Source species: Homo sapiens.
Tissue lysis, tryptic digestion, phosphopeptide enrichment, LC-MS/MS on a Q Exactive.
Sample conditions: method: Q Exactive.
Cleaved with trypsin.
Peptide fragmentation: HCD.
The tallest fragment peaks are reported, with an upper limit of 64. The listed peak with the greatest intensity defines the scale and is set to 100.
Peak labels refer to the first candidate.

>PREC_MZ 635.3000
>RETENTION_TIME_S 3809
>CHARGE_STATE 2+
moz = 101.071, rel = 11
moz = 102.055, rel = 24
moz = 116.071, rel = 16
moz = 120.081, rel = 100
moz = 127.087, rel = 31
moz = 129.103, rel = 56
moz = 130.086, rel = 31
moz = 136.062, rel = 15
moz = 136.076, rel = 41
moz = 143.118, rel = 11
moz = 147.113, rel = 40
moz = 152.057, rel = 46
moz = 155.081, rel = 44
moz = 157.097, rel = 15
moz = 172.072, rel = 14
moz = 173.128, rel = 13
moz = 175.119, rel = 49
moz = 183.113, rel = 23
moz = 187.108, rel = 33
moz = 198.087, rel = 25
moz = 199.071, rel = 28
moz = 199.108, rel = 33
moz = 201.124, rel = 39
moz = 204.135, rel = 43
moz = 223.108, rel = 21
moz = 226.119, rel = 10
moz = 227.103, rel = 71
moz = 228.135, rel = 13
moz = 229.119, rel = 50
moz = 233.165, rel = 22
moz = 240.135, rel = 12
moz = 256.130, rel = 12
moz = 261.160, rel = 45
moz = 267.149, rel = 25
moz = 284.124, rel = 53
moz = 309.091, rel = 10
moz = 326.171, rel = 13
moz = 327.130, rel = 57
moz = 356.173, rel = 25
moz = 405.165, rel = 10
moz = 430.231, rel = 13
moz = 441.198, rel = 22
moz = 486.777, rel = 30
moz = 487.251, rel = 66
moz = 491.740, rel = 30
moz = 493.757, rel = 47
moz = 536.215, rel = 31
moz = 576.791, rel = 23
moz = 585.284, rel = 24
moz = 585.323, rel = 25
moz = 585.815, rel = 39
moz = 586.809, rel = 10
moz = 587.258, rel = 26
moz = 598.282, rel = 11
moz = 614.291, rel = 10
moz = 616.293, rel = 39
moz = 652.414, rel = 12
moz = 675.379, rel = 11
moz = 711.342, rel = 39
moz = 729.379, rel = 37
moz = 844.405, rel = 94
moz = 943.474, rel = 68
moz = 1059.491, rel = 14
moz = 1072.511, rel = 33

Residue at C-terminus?
Lysine [K].

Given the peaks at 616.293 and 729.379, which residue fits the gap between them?
Gap of 113.086 observed, consistent with residue mass 113.084 for leucine or isoleucine (L/I).

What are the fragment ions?
147.113 -> y1 | 204.135 -> y2 | 430.231 -> y4 | 487.251 -> y5 | 616.293 -> y6 | 729.379 -> y7 | 844.405 -> y8 | 943.474 -> y9 | 1072.511 -> y10 | 585.284 -> y11++ | 198.087 -> b2 | 327.130 -> b3 | 129.103 -> y1-H2O | 130.086 -> y1-NH3 | 187.108 -> y2-NH3 | 598.282 -> y6-H2O | 284.124 -> internal EGP | 326.171 -> internal PEV | 441.198 -> internal PEVD | 102.055 -> E immonium

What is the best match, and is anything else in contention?
(carb)-GPEVDIEGPEGK
How sure: almost certain, 99%